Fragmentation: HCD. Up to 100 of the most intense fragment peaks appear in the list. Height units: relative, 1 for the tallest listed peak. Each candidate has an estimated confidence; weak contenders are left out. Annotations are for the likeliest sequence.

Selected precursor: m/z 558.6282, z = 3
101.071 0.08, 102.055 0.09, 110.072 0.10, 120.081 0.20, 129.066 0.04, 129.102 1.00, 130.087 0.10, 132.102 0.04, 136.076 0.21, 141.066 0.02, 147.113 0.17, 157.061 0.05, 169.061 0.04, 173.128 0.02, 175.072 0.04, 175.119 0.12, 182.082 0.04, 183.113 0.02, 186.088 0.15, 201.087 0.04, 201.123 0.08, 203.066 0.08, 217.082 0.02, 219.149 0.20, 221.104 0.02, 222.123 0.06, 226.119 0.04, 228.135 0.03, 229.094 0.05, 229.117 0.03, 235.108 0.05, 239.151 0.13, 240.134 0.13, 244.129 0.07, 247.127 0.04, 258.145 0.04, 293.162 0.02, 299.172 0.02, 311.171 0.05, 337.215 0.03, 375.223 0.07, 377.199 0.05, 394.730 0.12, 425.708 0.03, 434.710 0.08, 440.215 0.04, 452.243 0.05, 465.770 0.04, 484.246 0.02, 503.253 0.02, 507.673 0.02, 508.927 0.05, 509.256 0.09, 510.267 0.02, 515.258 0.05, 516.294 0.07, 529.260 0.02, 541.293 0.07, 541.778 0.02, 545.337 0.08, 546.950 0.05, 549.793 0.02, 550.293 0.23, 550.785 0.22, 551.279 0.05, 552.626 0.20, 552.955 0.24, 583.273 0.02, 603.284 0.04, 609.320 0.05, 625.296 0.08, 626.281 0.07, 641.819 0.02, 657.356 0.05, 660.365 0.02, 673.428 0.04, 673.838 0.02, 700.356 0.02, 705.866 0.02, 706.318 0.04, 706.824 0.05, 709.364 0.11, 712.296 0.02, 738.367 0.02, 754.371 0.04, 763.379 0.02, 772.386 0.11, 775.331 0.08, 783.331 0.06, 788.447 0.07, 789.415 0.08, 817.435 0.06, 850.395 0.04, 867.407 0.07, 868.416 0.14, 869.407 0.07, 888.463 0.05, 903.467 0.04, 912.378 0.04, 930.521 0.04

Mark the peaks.
132.102 is y1 +L; 247.127 is y2 +D; 375.223 is y3 +K; 545.337 is y5 +AV; 673.428 is y6 +K; 337.215 is y6^2; 788.447 is y7 +D; 394.730 is y7^2; 903.467 is y8 +N(+0.98); 452.243 is y8^2; 516.294 is y9^2 +K; 609.320 is y11^2 +AD; 673.838 is y12^2 +E; 709.364 is y13^2 +A; 229.117 is y2-H2O; 700.356 is y13-H2O^2; 239.151 is b2-H2O; 240.134 is b2-NH3; 311.171 is b3-NH3; 440.215 is b4-NH3; 510.267 is b5-H2O; 625.296 is b6-H2O; 626.281 is b6-NH3; 754.371 is b7-NH3; 377.199 is b7-H2O^2; 868.416 is b8-H2O; 869.407 is b8-NH3; 434.710 is b8-H2O^2; 641.819 is b12-NH3^2; 705.866 is b13-NH3^2; 763.379 is b14-NH3^2; 101.071 is a1; 552.626 is precursor-H2O^3; 552.955 is precursor-NH3^3; 102.055 is immonium E

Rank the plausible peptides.
QKAEADKN(+0.98)DKAVKDL
Match confidence: 0.99

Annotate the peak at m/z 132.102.
Assignment for m/z 132.102: y1, i.e. the last residue (L), charge 1+.

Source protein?
Heat shock protein HSP 90-beta (HSP90AB1, P08238), residues 640 to 654 (other genes whose proteins hold it: 1).

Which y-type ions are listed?
y1, y2, y3, y5, y6, y7, y8, y9, y11, y12 and y13.

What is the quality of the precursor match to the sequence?
The calculated m/z equals 558.6283; accordingly, the error equals -0.2 ppm.